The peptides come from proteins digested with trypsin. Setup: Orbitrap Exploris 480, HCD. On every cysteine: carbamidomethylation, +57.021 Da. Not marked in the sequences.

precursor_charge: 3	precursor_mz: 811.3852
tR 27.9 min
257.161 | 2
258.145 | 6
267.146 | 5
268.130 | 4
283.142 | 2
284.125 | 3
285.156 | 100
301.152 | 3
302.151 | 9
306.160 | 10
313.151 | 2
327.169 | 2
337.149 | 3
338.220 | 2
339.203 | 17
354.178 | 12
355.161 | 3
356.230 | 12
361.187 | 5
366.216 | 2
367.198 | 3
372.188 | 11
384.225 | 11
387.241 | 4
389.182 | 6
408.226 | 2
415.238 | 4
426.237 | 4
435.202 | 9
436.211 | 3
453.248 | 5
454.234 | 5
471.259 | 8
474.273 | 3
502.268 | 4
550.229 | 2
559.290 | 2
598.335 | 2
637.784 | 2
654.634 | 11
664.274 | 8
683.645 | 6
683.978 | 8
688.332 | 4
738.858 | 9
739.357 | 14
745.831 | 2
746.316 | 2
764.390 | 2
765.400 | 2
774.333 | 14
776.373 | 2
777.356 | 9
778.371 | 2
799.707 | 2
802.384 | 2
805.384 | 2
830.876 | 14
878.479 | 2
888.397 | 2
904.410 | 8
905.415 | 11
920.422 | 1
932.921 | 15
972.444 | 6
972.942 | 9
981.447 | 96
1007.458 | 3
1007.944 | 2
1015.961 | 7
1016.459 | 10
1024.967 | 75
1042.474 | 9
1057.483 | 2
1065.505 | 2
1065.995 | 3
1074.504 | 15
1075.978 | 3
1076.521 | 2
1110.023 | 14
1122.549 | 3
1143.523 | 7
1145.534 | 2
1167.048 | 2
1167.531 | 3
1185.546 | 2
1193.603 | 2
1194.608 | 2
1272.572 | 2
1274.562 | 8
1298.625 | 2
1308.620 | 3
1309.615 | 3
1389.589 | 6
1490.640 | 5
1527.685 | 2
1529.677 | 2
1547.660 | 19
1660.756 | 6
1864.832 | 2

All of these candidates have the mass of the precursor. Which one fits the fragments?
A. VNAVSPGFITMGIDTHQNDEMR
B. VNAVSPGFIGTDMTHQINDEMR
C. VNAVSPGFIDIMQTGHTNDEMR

It's B: VNAVSPGFIGTDMTHQINDEMR. The b and y ions that match come to 19 for A, 28 for B and 19 for C.

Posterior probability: 99%
Peak identities: 306.16 y2+ | 435.20 y3+ | 550.23 y4+ | 664.27 y5+ | 777.36 y6+ | 389.18 y6++ | 905.42 y7+ | 1042.47 y8+ | 1143.52 y9+ | 1274.56 y10+ | 637.78 y10++ | 1389.59 y11+ | 1490.64 y12+ | 1547.66 y13+ | 774.33 y13++ | 1660.76 y14+ | 830.88 y14++ | 904.41 y15++ | 1864.83 y16+ | 932.92 y16++ | 981.45 y17++ | 1024.97 y18++ | 1074.50 y19++ | 1110.02 y20++ | 1167.05 y21++ | 285.16 b3+ | 384.23 b4+ | 471.26 b5+ | 888.40 y7-NH3+ | 972.44 y17-H2O++ | 972.94 y17-NH3++ | 1015.96 y18-H2O++ | 1016.46 y18-NH3++ | 267.15 b3-H2O+ | 268.13 b3-NH3+ | 366.22 b4-H2O+ | 367.20 b4-NH3+ | 453.25 b5-H2O+ | 454.23 b5-NH3+ | 257.16 a3+ | 356.23 a4+ | 805.38 p-H2O+++ | 258.15 int AVS | 302.15 int PGF | 372.19 int NAVS